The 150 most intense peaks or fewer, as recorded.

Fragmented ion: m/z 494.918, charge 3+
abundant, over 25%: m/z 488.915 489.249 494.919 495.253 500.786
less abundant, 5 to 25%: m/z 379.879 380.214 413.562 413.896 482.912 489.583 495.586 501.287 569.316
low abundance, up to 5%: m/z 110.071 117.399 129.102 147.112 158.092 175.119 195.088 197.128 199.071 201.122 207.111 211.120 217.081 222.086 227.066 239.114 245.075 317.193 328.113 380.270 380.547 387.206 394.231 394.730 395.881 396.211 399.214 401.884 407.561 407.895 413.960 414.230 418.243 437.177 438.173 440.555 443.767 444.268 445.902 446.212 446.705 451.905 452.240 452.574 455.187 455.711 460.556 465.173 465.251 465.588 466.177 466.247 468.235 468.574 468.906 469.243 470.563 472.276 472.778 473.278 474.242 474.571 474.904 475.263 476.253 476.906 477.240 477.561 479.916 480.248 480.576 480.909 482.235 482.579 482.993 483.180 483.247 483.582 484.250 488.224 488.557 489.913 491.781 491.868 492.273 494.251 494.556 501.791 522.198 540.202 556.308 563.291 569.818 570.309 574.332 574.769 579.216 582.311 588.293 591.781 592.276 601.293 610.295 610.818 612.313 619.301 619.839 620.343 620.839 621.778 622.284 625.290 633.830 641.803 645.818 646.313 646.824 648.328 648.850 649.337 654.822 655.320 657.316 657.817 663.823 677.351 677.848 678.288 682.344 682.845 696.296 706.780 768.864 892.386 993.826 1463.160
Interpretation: EDTHGGVGRVGTAAR - confident
PTMs: none
Formula: C59H99N23O22
Matched intensity: 91%
Bond coverage: 13 of 14
Order taken from the database: G8-R9
Annotated peaks:
  110.07 immonium H
  158.09 y1-NH3
  175.12 y1
  195.09 int HG
  211.12 int TH-CO
  217.08 a2
  227.07 b2-H2O
  239.11 int TH
  245.08 b2
  317.19 y3
  328.11 b3-H2O
  379.88 y12(3+)
  380.21 y12(3+) 13C
  380.55 y12(3+) 13C2
  394.23 y8(2+)
  394.73 y8(2+) 13C
  413.56 y13(3+)
  413.90 y13(3+) 13C
  414.23 y13(3+) 13C2
  418.24 y4
  443.77 y9(2+)
  444.27 y9(2+) 13C
  446.21 b9-H2O(2+)
  451.91 y14(3+)
  452.24 y14(3+) 13C
  452.57 y14(3+) 13C2
  455.19 a4
  465.17 b4-H2O
  466.18 b4-H2O 13C
  472.28 y10(2+)
  472.78 y10(2+) 13C
  473.28 y10(2+) 13C2
  475.26 y5
  483.18 b4
  488.92 prec-H2O(3+)
  489.25 prec-H2O(3+) 13C
  489.58 prec-H2O(3+) 13C2
  491.78 y11-H2O(2+)
  492.27 y11-NH3(2+)
  494.92 prec(3+)
  495.25 prec(3+) 13C
  495.59 prec(3+) 13C2
  500.79 y11(2+)
  501.29 y11(2+) 13C
  501.79 y11(2+) 13C2
  522.20 b5-H2O
  540.20 b5
  569.32 y12(2+)
  569.82 y12(2+) 13C
  574.33 y6
  579.22 b6-H2O
  610.30 b13-H2O(2+)
  619.30 b13(2+)
  619.84 y13(2+)
  620.34 y13(2+) 13C
  620.84 y13(2+) 13C2
  645.82 b14-H2O(2+)
  654.82 b14(2+)
  655.32 b14(2+) 13C
  677.35 y14(2+)
  677.85 y14(2+) 13C
  678.29 b7-H2O
  696.30 b7
  892.39 b9-NH3

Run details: Sample conditions: run type: standard. Fragmentation mode: HCD. The sample consists of synthetic peptides.